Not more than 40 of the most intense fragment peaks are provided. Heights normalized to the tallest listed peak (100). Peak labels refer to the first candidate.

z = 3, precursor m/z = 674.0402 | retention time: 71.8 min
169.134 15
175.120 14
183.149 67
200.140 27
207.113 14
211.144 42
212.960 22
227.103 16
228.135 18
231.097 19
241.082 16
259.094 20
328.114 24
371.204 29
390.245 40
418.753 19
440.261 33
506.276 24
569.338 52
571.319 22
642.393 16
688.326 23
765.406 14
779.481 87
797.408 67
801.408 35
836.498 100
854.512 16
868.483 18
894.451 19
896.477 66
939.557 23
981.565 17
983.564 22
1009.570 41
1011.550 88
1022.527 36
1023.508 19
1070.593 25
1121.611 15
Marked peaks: y6 (688.326), y7 (801.408), y9 (1011.550), y9^2 (506.276), b3 (371.204), b5 (571.319), b7 (797.408), b8 (896.477), b9 (1009.570), a8 (868.483), a9 (981.565)
Best match: RVN[Deamidated]SLPEVLPILNSNEPK
Probability: 0.90
Mods: deamidation on N3; Molecular formula: C89H150N24O29; Mass error: -0.6 ppm; Share of listed intensity explained: 34%; Source protein: Integrin alpha-6 (ITGA6, E1BFQ6); Residues: 635-652; Neutral mass: 2019.099 Da

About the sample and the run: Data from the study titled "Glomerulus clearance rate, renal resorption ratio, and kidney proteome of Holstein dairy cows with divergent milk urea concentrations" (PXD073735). Species of origin: Bos taurus. Conditions of this sample: strain: German Holstein; material: kidney cortex and medulla; medium: total mixed ration, 15% crude protein. The digestion used trypsin. Data were collected on Q Exactive HF.